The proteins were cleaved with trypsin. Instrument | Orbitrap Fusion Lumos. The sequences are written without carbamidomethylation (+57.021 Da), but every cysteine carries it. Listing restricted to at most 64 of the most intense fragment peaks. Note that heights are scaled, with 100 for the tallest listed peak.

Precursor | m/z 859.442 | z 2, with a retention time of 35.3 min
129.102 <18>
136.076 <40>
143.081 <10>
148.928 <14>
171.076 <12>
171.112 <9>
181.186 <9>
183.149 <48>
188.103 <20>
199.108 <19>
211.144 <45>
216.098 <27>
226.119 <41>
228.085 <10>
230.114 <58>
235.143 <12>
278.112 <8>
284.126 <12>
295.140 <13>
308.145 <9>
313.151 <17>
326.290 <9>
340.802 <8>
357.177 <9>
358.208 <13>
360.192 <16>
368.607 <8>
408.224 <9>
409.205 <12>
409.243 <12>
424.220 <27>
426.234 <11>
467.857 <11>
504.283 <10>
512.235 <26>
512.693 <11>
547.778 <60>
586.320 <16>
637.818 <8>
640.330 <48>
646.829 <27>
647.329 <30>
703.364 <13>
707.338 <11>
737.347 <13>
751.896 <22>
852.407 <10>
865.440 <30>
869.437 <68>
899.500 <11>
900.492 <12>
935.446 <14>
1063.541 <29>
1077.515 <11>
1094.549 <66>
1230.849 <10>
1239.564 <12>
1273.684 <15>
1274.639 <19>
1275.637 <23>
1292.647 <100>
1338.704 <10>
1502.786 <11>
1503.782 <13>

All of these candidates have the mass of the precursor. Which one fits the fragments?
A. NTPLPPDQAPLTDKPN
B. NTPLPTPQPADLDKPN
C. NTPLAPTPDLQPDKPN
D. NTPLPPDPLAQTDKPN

Option B.

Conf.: near certain, 99%
Identified fragments:
internal TP-CO: 171.112
internal PL-CO: 183.149
a2: 188.103
internal TP: 199.108
internal PL: 211.144
b2: 216.098
internal PQ: 226.119
y2: 230.114
internal PAD: 284.126
b3-H2O: 295.140
b3: 313.151
y3: 358.208
b4-H2O: 408.224
b4-NH3: 409.205
internal TPLP: 409.243
internal PTPQ: 424.220
b4: 426.234
internal PADLD: 512.235
y10 2+: 547.778
y5: 586.320
y12-H2O 2+: 637.818
internal PADLDK: 640.330
y12 2+: 646.829
y12 2+ iso1: 647.329
y13 2+: 703.364
y14 2+: 751.896
y8-NH3: 852.407
y8: 869.437
y10-NH3: 1077.515
y10: 1094.549
y12-H2O: 1274.639
y12-H2O iso1: 1275.637
y12: 1292.647
y14: 1502.786
y14 iso1: 1503.782